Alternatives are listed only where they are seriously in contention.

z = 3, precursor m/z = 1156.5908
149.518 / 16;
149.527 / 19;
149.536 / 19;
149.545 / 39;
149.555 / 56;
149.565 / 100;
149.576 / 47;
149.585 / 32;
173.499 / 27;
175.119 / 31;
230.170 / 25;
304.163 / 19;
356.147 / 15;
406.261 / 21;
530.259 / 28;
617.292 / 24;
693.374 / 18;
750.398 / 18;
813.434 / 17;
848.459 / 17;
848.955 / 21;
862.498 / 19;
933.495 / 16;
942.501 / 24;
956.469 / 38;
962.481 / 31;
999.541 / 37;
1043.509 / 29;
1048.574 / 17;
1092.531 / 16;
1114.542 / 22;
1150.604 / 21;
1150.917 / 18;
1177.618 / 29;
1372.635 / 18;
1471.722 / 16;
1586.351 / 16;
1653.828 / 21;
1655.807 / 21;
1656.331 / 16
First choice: (+304.21)-TSEAGPDK(+304.21)ETASTLVQ(+0.98)EASPELSPEER (90%) / (+304.21)-TSEAGPDK(+304.21)ETASTLVQEASPELSPEER selected as M+1 (5%)
Mods: a TMTpro tag on the N-terminus, a TMTpro tag on K8 and deamidation on Q16; Elemental formula: C134[13C]14H241N33[15N]4O57; Monoisotopic mass: 3466.7448 Da; Precursor error: +1.7 ppm; Explained intensity: 44%; Bonds covered: 14 of 26; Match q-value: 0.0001; Protein: Cholesin (Chlsn, Q9CXL3); Position in protein: 30-56; Species: Mus musculus
Interpreted peaks for the first candidate:
y_1 +R	175.119
y_2 +E	304.163
y_4 +PE	530.259
y_5 +S	617.292
y_8 +PEL	956.469
y_9 +S	1043.509
y_10 +A	1114.542
y_12 +Q(+0.98)E	1372.635
b_1 +(+304.21)-T	406.261
b_4 +SEA	693.374
b_5 +G	750.398
b_7 +PD	962.481
b_11++	848.459
b_13++ +ST	942.501
b_15++ +LV	1048.574
b_17++ +Q(+0.98)E	1177.618
b_13-H2O++	933.495
parent-NH3+++	1150.917
internal PEE	356.147
b_11++ isotope	848.955

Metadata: Taxon: Mus musculus. Proteins were subjected to digestion with trypsin. Spectra from Orbitrap Fusion, fragmentation method HCD.